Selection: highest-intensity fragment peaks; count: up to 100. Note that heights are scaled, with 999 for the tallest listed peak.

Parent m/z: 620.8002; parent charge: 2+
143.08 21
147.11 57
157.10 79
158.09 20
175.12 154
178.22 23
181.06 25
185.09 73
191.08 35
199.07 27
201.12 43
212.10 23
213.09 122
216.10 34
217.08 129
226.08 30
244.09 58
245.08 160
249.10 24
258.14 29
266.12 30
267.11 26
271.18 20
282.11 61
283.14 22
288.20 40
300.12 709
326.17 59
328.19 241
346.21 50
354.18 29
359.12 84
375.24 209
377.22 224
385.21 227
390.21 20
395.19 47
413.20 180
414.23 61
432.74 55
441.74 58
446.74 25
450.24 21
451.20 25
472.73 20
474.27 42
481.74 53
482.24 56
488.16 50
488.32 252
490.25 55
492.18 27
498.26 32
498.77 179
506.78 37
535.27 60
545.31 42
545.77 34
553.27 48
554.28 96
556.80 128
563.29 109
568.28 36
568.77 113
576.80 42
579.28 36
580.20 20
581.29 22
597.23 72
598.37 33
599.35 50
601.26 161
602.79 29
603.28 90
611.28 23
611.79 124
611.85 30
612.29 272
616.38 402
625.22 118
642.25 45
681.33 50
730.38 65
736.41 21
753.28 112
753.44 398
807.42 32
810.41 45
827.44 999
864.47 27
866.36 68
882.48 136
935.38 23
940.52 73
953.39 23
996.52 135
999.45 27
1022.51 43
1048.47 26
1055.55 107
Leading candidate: DENEHQLSLR
Conf.: 99%
PTMs: none
Formula: C50H81N17O20
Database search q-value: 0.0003
Protein match: Nucleophosmin (Npm1, Q61937)
Residues: 36-45
Taxon: Mus musculus
Order taken from the database: none
Assignments: 158.09 [y1-NH3], 175.12 [y1], 201.12 [internal LS], 216.10 [internal EN-CO], 217.08 [a2], 226.08 [internal EN-H2O], 244.09 [internal EN], 245.08 [b2], 249.10 [internal EH-H2O], 266.12 [internal HQ], 267.11 [internal EH], 271.18 [y2-NH3], 288.20 [y2], 359.12 [b3], 375.24 [y3], 377.22 [y6 2+], 432.74 [y7-H2O 2+], 441.74 [y7 2+], 488.16 [b4], 488.32 [y4], 490.25 [y8-NH3 2+], 498.77 [y8 2+], 554.28 [y9-H2O 2+], 563.29 [y9 2+], 597.23 [a5], 598.37 [y5-H2O], 599.35 [y5-NH3], 611.79 [prec-H2O 2+], 612.29 [prec-NH3 2+], 616.38 [y5], 625.22 [b5], 736.41 [y6-NH3], 753.28 [b6], 753.44 [y6], 864.47 [y7-H2O], 866.36 [b7], 882.48 [y7], 935.38 [b8-H2O], 953.39 [b8], 996.52 [y8], 1048.47 [b9-H2O]

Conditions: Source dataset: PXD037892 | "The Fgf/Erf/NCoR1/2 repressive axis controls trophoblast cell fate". The sample was sourced from Mus musculus. The digestion used trypsin. Fragmentation by HCD.